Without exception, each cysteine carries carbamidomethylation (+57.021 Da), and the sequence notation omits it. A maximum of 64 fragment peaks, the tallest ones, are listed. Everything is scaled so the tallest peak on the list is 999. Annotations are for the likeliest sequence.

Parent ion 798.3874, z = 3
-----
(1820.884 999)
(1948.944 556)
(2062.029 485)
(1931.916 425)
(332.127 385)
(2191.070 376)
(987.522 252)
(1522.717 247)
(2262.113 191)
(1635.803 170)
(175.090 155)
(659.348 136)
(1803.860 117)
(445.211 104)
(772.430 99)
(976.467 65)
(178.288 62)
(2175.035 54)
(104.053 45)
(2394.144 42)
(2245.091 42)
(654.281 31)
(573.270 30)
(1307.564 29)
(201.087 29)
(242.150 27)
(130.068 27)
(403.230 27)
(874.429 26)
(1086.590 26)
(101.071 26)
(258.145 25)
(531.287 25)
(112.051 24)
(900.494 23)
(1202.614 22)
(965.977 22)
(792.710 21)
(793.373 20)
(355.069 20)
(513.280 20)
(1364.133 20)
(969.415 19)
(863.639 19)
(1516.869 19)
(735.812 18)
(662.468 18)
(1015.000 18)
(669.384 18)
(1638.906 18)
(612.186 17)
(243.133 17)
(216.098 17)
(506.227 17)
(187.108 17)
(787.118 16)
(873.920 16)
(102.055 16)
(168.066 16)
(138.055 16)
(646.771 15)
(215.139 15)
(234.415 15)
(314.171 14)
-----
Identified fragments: [(403.230, "y3"), (531.287, "y4"), (659.348, "y5"), (772.430, "y6"), (900.494, "y7"), (987.522, "y8"), (1086.590, "y9"), (1522.717, "y13"), (1635.803, "y14"), (1820.884, "y16"), (1948.944, "y17"), (2062.029, "y18"), (2191.070, "y19"), (2262.113, "y20"), (332.127, "b3"), (445.211, "b4"), (573.270, "b5"), (1307.564, "b12"), (258.145, "y2-NH3"), (513.280, "y4-H2O"), (873.920, "y15-NH3^2+"), (1803.860, "y16-NH3"), (1931.916, "y17-NH3"), (965.977, "y17-H2O^2+"), (2245.091, "y20-NH3"), (175.090, "a2"), (792.710, "parent-NH3^3+"), (187.108, "internal VS"), (201.087, "internal AE"), (215.139, "internal EL-CO"), (216.098, "internal SQ"), (242.150, "internal LQ"), (243.133, "internal EL"), (314.171, "internal AEL"), (101.071, "immonium Q"), (102.055, "immonium E"), (104.053, "immonium M"), (874.429, "y15-NH3^2+ isotope")]
Leading candidate: MAELQGQLGNQDVSQIQQQQK plus a sodium ion in place of a proton (+21.982 Da), site not determined
Confidence: probable, 90%
Precursor neutral mass: 2392.140 Da

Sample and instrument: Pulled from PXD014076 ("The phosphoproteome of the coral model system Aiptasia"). The sample was sourced from Exaiptasia diaphana. The sample: material: whole anemones; extract: TiO2 phosphopeptide enrichment after high pH fractionation. Digested with trypsin. The peak lists were processed by MaxQuant, which moves fragments of known charge to their 1+ m/z.